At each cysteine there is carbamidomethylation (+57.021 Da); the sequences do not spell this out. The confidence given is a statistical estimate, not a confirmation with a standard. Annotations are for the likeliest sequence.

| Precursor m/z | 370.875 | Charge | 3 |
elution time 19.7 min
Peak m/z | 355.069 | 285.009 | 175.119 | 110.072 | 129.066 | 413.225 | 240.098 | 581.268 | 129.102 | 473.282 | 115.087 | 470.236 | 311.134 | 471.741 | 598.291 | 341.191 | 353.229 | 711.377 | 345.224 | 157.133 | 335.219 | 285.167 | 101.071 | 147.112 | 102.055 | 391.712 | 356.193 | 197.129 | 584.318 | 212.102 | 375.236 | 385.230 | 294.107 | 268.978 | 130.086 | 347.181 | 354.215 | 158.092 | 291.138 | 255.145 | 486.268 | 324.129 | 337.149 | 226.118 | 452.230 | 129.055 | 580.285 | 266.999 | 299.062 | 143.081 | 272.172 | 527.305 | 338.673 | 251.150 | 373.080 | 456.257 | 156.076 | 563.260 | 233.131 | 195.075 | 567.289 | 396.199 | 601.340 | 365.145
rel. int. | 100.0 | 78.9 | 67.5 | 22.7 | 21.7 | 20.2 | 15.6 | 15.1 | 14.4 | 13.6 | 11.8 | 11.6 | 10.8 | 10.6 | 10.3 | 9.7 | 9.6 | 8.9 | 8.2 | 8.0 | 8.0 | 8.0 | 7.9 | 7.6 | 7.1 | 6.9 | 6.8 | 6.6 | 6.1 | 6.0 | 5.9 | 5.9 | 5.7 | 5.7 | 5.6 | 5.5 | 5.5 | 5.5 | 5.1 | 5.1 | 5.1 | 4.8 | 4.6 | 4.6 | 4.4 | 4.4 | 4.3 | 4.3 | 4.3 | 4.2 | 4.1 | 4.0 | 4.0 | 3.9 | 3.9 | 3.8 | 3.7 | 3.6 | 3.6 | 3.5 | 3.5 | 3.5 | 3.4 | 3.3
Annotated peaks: immonium Q (101.07), y1-NH3 (158.09), y1 (175.12), b2 (285.17), y6-NH3 2+ (341.19), y3 (345.22), a3 (385.23), b3-NH3 (396.20), b3 (413.23), y4-NH3 (456.26), y4 (473.28), y5-NH3 (584.32), y5 (601.34)
ID: RQQPQQGLR (prob. 99%)
Chemical formula: C45H79N19O14; Calculated monoisotopic mass: 1109.6054 Da; Intensity explained: 24%; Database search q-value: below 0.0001; Organism: Mus musculus; Neutral mass: 1109.603 Da; Order not fixed by the main ion series: R1-Q2, G7-L8

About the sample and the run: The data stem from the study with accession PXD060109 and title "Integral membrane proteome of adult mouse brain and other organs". organism=Mus musculus. Sample details: genotype: wild type; material: forebrain; extract: integral membrane fraction (carbonate-extracted); time: adult. The peptides come from proteins digested with trypsin.